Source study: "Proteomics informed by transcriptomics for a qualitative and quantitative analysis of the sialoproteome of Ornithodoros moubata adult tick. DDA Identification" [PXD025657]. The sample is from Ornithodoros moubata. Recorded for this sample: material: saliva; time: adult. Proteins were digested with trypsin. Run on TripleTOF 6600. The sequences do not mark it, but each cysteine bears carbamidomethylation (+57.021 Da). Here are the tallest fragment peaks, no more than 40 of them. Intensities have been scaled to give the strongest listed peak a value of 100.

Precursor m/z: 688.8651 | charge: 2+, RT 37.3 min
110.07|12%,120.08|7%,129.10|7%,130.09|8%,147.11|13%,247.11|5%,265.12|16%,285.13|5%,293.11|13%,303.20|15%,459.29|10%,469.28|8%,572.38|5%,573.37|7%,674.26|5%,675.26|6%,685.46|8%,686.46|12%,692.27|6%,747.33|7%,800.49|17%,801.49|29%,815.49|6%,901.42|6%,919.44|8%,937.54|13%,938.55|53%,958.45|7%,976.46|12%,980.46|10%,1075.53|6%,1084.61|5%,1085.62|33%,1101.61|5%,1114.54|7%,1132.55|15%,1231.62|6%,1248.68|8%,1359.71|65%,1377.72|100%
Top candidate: EYFHDLLGVGVK [very strong, 99%]
Calculated mass: 1375.7136 Da
Error: +1.5 ppm
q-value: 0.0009
Protein: Vitellogenin-1 (A0A1Z5LIL2)
Position in protein: 570-581
Species: Ornithodoros moubata
Neutral mass: 1375.716 Da
Ions assigned:
y1: 147.11
y3: 303.20
y5: 459.29
y6: 572.38
y7: 685.46
y8: 800.49
y9: 937.54
y9^2+: 469.28
y10: 1084.61
b2: 293.11
b5: 692.27
y1-18: 129.10
y1-17: 130.09
b5-18: 674.26
a2: 265.12
imm(H): 110.07
imm(F): 120.08